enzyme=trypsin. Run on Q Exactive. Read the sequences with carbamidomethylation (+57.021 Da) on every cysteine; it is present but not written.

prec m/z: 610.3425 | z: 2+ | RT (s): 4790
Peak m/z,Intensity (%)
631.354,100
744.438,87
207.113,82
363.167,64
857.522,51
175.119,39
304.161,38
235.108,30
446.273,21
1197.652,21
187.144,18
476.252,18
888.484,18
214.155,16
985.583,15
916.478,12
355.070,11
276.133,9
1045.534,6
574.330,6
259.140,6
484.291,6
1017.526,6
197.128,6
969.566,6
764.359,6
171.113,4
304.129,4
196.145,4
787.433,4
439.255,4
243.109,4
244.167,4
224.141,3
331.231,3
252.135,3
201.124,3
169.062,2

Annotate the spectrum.
175.119 = y1, 446.273 = y4, 574.330 = y5, 631.354 = y6, 744.438 = y7, 857.522 = y8, 985.583 = y9, 235.108 = b2, 363.167 = b3, 476.252 = b4, 259.140 = y2-NH3, 484.291 = y9-H2O²⁺, 207.113 = a2, 171.113 = internal-IG, 243.109 = internal-GQG, 276.133 = internal-FQ

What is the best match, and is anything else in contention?
SFQIIGQGLTR
Probability: 99%